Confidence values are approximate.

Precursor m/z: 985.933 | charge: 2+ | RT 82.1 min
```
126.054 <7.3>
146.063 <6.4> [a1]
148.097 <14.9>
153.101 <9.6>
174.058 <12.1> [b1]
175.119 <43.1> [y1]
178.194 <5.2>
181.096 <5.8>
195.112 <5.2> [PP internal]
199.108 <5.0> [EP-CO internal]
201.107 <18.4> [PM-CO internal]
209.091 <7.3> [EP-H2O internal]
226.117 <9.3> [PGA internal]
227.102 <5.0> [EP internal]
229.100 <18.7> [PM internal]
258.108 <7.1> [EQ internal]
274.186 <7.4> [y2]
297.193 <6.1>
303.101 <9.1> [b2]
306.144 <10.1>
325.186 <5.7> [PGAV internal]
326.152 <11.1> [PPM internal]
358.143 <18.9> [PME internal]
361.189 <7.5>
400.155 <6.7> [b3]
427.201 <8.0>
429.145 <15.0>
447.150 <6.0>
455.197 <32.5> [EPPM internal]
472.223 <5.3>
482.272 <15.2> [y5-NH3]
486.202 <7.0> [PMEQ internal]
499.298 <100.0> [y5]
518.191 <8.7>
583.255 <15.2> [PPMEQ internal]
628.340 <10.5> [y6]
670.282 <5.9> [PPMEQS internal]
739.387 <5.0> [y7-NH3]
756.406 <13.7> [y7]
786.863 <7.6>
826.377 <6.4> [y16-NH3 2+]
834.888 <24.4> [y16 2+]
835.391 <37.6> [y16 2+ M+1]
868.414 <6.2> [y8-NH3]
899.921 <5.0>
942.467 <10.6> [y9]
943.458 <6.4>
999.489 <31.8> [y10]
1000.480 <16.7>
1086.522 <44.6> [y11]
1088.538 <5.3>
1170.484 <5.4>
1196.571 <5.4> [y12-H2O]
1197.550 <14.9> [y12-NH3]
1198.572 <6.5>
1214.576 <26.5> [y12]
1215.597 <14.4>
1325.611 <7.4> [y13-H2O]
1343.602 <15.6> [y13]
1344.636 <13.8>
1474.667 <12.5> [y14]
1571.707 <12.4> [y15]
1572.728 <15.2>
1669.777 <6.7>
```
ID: [+42.0106]-MEPPMEQSGGEQEPGAVR [99%]
PTMs: acetylation on the N-terminus; Elemental formula: C80H127N23O31S2; Explained intensity: 76%; Bonds covered: 14 of 17; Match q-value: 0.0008; From protein: F-box/LRR-repeat protein 15 (Fbxl15, Q91W61); Species: Mus musculus; Observed mass: 1969.851 Da; Residues whose order the peaks leave open: G10-E11, P14-A16

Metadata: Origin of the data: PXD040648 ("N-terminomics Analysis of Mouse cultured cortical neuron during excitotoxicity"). Source organism: Mus musculus. RIPA lysates, acetone precipitation, reduction/alkylation, light/heavy formaldehyde dimethylation, 1:1 mixing, trypsin digestion, polyglycerol-aldehyde negative selection of N-terminal peptides (TAILS), SDB-RPS desalting, fractionation, LC-MS/MS on LTQ-Orbitrap. Recorded for this sample: strain: C57BL/6; material: primary cortical neurons (embryonic, 7 days in vitro); medium: neurobasal medium with B27; extract: N-terminal peptide enrichment (TAILS); fraction: fraction 1. The protease here was trypsin. Instrument: LTQ Orbitrap, HCD.